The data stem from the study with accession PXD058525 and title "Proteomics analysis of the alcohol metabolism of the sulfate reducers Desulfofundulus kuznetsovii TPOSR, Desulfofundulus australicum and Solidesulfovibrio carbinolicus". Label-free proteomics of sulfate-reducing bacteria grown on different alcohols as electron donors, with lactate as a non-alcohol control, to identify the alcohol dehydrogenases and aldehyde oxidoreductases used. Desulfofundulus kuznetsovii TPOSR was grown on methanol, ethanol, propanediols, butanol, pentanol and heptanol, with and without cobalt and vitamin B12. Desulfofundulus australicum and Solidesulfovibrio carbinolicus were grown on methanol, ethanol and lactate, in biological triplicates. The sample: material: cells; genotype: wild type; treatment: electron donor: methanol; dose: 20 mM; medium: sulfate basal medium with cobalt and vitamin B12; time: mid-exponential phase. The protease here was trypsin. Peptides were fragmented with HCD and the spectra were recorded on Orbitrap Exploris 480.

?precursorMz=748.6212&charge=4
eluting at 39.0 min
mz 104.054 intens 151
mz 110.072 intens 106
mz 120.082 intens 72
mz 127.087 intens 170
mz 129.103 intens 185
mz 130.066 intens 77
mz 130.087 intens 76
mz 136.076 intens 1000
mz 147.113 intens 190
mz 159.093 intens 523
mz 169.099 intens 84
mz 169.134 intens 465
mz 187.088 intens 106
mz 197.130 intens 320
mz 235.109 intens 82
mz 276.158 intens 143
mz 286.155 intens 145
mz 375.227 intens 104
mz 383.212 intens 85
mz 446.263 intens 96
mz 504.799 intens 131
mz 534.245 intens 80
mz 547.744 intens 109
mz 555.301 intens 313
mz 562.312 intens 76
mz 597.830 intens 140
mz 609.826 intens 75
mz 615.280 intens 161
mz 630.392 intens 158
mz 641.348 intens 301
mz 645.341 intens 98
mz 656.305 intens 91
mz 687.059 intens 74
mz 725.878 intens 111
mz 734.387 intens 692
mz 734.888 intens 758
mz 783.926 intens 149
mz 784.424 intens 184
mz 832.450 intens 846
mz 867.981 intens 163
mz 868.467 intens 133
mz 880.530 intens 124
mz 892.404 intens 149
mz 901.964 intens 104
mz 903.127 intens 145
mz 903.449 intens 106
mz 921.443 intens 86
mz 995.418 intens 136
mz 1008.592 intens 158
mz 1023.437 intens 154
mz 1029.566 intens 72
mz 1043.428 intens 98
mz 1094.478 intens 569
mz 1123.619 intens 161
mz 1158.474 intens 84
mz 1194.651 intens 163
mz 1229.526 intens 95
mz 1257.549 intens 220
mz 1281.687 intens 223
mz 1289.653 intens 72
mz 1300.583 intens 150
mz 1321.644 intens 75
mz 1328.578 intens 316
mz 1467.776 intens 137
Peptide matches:
  VWDGRYDMAYAPVWSADGAHLALAVEK - firm, 99%
Modifications: none
Elemental formula: C137H199N35O39S
Error: +5.7 ppm
Intensity explained: 82%
Backbone bonds with an ion: 18 of 26
Source protein: WD40 repeat domain-containing protein (C3Y92_01870, A0A4P6HH29)
Protein positions: 342-368
Neutral mass: 2990.456 Da
Stretches of unproven order: V1-W2, D3-D7, G18-A19, H20-L21, A22-L23
Labelled peaks: 136.08: imm(Y), 832.45: y16(2+), 734.89: y14(2+) iso1, 734.39: y14(2+), 1094.48: b9, 159.09: imm(W), 169.13: PV-28 internal, 197.13: PV internal, 1328.58: b11, 555.30: y16(3+), 641.35: y13(2+), 1281.69: y13, 1257.55: b10, 147.11: y1, 129.10: y1-18, 784.42: y15(2+) iso1, 1194.65: y12, 1123.62: y11, 630.39: y6, 1008.59: y10, 1023.44: b8, 104.05: imm(M), 1300.58: a11, 783.93: y15(2+), 892.40: b7, 286.16: b2, 276.16: y2, 597.83: y12(2+), 1467.78: y14, 504.80: y10(2+), 880.53: y8, 725.88: y14-17(2+), 547.74: b9(2+), 110.07: imm(H), 375.23: y3, 446.26: y4, 656.31: PVWSAD internal, 383.21: PVW internal, 169.10: AP internal, 235.11: AY internal, 130.09: y1-17, 562.31: y11(2+)